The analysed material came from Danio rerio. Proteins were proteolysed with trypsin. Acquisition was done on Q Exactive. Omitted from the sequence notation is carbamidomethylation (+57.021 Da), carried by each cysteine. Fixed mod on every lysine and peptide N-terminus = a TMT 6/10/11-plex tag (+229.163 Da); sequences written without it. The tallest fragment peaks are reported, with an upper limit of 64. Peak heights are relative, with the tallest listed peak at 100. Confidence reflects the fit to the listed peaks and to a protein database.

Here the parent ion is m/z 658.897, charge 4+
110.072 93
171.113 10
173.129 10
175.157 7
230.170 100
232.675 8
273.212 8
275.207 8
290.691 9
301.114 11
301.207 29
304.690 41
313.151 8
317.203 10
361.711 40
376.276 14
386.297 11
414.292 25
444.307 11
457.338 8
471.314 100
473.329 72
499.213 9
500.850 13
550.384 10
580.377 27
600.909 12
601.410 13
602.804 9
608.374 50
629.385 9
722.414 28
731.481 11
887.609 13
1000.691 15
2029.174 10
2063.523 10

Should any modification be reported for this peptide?
No, none to report.

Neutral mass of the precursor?
2631.559 Da [(m/z − 1.00728) × 4].

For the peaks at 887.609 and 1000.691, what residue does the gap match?
Subtraction gives 113.082, which matches the residue mass of leucine or isoleucine (L/I) (113.084).

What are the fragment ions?
376.276 (y1), 473.329 (y2), 887.609 (y4), 444.307 (y4(2+)), 1000.691 (y5), 500.850 (y5(2+)), 550.384 (y6(2+)), 600.909 (y7(2+)), 301.207 (b1), 414.292 (b2), 471.314 (b3), 608.374 (b4), 304.690 (b4(2+)), 722.414 (b5), 361.711 (b5(2+)), 273.212 (a1), 386.297 (a2), 580.377 (a4), 171.113 (LG internal), 301.114 (NAD internal), 313.151 (NPT internal), 499.213 (PTNAD internal), 110.072 (imm(H)), 230.170 (tag ion), 601.410 (y7(2+) iso1)

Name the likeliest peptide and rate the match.
ALGHNPTNADVLTVLGKPK - very strong, 99%

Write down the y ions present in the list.
y1, y2, y4, y5, y6 and y7.

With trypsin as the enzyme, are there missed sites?
Count: 0.

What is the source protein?
Cardiac myosin light chain-1 (cmlc1, A0A8N7UZM3), residues 83 to 101.

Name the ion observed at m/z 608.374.
mz=608.374; ion=b4; description=the first 4 residues (ALGH), charge 1+